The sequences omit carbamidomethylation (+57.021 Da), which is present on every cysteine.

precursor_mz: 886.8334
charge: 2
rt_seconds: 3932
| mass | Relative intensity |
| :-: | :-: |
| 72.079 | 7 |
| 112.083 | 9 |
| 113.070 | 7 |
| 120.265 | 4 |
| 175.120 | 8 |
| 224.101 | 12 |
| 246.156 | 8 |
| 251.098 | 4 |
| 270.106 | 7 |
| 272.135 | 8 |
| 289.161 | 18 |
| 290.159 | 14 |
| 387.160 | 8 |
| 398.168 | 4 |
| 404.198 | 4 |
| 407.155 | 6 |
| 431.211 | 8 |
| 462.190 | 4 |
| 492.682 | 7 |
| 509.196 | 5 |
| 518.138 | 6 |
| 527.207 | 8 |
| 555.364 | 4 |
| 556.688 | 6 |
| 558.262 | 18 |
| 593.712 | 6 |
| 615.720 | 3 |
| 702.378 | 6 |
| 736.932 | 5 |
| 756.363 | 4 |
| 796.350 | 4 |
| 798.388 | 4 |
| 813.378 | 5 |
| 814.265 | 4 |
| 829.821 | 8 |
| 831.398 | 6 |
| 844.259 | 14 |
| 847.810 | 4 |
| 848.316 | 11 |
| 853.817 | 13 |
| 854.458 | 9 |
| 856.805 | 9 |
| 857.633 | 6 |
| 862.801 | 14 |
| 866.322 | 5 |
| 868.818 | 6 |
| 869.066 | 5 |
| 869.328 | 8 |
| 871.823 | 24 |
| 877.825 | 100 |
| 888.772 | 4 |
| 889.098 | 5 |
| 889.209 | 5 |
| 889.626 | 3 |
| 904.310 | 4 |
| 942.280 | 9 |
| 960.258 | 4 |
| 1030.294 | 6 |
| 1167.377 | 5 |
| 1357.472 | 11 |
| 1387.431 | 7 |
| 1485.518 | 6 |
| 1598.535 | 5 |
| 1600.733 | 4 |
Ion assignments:
y1+ 175.120
y2+ 289.161
y5+ 558.262
y8+ 831.398
y9++ 492.682
b2+ 251.098
b3+ 398.168
b4+ 527.207
b7+ 942.280
b14+ 1598.535
y2-NH3+ 272.135
y3-NH3+ 387.160
y8-H2O+ 813.378
y12-H2O+ 1357.472
b4-H2O+ 509.196
prec-H2O++ 877.825
int. PGD 270.106
V immonium 72.079
Proposed peptide: SYFEMMDSSVPGDNR plus a calcium ion in place of two protons (+37.947 Da), site not determined
How sure: good
Organism: Haloferax mediterranei

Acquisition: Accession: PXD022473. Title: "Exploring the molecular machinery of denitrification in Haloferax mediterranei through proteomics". Source organism: Haloferax mediterranei ATCC 33500. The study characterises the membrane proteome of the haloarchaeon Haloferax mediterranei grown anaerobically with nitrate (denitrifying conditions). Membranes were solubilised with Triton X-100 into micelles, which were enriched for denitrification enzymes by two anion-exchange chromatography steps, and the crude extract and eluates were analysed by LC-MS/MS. Sample details: strain: R-4 (ATCC 33500); material: membrane fraction (detergent micelles); genotype: wild type; treatment: anaerobic with 50 mM nitrate (denitrifying); time: 6 days anaerobic incubation; medium: 20% salt water with 0.5% yeast extract; extract: Triton X-100 solubilised membrane proteins; method: reversed-phase peptide LC, positive ESI QTOF, Auto MS/MS. Enzyme: trypsin. The peptide ions were fragmented by CID.